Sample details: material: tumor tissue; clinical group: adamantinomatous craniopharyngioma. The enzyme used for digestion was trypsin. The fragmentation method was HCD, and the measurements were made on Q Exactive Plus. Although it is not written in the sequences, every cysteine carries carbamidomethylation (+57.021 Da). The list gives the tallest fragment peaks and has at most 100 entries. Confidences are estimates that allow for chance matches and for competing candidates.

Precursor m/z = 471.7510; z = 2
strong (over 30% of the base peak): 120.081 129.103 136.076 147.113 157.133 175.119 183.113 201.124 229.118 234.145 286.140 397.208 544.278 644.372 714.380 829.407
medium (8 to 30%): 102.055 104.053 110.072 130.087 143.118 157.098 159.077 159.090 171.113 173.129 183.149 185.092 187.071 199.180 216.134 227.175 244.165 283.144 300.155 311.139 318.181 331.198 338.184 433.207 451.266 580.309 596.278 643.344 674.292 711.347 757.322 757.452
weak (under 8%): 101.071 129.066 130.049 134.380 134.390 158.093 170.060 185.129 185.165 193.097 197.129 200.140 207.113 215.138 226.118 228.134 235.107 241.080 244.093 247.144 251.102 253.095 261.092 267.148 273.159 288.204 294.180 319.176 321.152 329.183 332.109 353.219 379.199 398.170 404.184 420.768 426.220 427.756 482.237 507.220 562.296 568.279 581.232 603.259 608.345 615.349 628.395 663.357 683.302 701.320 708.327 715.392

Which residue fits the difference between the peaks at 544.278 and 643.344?
It works out to 99.066, which fits valine (V) (residue mass 99.068).

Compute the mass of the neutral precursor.
941.487 Da, i.e. (m/z − 1.00728) × 2.

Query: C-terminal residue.
Lysine, K.

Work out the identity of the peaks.
imm. F at 120.081, y1-H2O at 129.103, y1-NH3 at 130.087, imm. Y at 136.076, AV-CO internal at 143.118, y1 at 147.113, DA-CO internal at 159.077, AV internal at 171.113, DA internal at 187.071, a2 at 201.124, y2-H2O at 216.134, b2 at 229.118, y2 at 234.145, VF internal at 247.144, YS internal at 251.102, FY-CO internal at 283.144, DAV internal at 286.140, b3 at 300.155, FY internal at 311.139, AVF internal at 318.181, y3-H2O at 379.199, y3 at 397.208, FYS internal at 398.170, DAVF internal at 433.207, y4 at 544.278, y5 at 643.344, y6 at 714.380, y7 at 829.407

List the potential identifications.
{"IDAVFYSK": 0.99}

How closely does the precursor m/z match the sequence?
That is an error of +1.7 ppm, since the calculated m/z is 471.7502.

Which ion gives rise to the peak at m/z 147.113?
The signal at m/z 147.113 is annotated y1: the last residue (K), charge 1+.

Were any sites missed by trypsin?
No.